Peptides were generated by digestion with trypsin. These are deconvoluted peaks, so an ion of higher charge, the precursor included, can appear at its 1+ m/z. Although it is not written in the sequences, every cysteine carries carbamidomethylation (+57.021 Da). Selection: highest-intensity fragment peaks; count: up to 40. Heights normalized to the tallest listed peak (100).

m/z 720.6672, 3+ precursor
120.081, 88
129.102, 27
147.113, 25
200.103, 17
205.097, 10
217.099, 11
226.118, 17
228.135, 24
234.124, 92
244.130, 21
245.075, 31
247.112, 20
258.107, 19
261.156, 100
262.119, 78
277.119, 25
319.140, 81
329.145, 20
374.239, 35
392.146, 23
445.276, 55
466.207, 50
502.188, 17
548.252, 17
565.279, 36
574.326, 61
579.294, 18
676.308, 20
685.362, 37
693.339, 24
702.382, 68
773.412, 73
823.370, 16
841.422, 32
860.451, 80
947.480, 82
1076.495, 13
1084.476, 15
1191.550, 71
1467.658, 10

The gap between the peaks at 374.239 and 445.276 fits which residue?
The interval measures 71.037 and matches alanine (A), residue mass 71.037.

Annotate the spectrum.
- 147.11: y1 +K
- 261.16: y2 +N
- 374.24: y3 +I
- 445.28: y4 +A
- 574.33: y5 +E
- 702.38: y6 +Q
- 773.41: y7 +A
- 860.45: y8 +S
- 947.48: y9 +S
- 1191.55: y11 +DE
- 1467.66: y13 +FE
- 262.12: b2 +NF
- 319.14: b3 +G
- 466.21: b4 +F
- 565.28: b5 +V
- 693.34: b6 +Q
- 1084.48: b9 +FED
- 129.10: y1-H2O
- 244.13: y2-NH3
- 548.25: b5-NH3
- 676.31: b6-NH3
- 823.37: b7-NH3
- 234.12: a2
- 200.10: int AQ
- 205.10: int FG
- 228.14: int VQ
- 245.08: int ED
- 258.11: int QE
- 277.12: int FE
- 329.15: int AQE
- 392.15: int FED
- 120.08: F immonium

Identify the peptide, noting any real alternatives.
NFGFVQFEDESSAQEAINK, almost certain, 99%

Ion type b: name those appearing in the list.
b2, b3, b4, b5, b6 and b9.